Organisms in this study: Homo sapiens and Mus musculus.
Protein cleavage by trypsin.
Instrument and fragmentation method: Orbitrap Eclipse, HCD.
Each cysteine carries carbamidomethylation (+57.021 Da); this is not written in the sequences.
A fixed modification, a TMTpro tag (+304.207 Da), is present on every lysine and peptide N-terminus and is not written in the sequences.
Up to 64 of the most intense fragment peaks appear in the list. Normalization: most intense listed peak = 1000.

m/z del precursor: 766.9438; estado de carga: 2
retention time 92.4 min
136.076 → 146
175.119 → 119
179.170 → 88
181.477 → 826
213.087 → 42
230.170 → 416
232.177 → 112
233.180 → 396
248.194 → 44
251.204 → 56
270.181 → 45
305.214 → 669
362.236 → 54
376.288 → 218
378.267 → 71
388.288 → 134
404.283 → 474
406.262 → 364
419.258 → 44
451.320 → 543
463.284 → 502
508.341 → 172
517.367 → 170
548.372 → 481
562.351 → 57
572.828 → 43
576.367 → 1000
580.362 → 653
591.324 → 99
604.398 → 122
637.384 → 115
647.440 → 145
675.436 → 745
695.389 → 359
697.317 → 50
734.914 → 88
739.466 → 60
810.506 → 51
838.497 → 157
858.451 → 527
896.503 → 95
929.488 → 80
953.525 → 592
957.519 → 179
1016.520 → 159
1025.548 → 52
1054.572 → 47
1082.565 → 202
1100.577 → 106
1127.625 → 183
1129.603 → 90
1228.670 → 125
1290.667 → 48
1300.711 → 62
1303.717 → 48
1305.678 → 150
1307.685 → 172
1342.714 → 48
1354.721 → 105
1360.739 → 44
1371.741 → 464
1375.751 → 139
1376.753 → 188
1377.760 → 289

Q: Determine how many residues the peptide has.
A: The peptide has 8 residues.

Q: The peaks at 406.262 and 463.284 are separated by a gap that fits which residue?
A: The step is 57.022; glycine (G) has residue mass 57.021 and matches it.

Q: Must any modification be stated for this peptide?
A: No modification to report.

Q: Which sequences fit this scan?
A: TGLVYDEK
Confidence in the match: 0.99

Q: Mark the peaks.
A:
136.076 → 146 imm. Y
175.119 → 119 n/a
179.170 → 88 n/a
181.477 → 826 n/a
213.087 → 42 n/a
230.170 → 416 n/a
232.177 → 112 n/a
233.180 → 396 n/a
248.194 → 44 n/a
251.204 → 56 n/a
270.181 → 45 internal-GLV
305.214 → 669 whole tag
362.236 → 54 n/a
376.288 → 218 n/a
378.267 → 71 a1
388.288 → 134 n/a
404.283 → 474 n/a
406.262 → 364 b1
419.258 → 44 n/a
451.320 → 543 y1
463.284 → 502 b2
508.341 → 172 n/a
517.367 → 170 n/a
548.372 → 481 a3
562.351 → 57 y2-18
572.828 → 43 n/a
576.367 → 1000 b3
580.362 → 653 y2
591.324 → 99 n/a
604.398 → 122 n/a
637.384 → 115 n/a
647.440 → 145 a4
675.436 → 745 b4
695.389 → 359 y3
697.317 → 50 n/a
734.914 → 88 n/a
739.466 → 60 n/a
810.506 → 51 a5
838.497 → 157 b5
858.451 → 527 y4
896.503 → 95 n/a
929.488 → 80 n/a
953.525 → 592 b6
957.519 → 179 y5
1016.520 → 159 n/a
1025.548 → 52 n/a
1054.572 → 47 a7
1082.565 → 202 b7
1100.577 → 106 n/a
1127.625 → 183 y7
1129.603 → 90 n/a
1228.670 → 125 n/a
1290.667 → 48 n/a
1300.711 → 62 n/a
1303.717 → 48 n/a
1305.678 → 150 n/a
1307.685 → 172 n/a
1342.714 → 48 n/a
1354.721 → 105 n/a
1360.739 → 44 n/a
1371.741 → 464 n/a
1375.751 → 139 n/a
1376.753 → 188 n/a
1377.760 → 289 n/a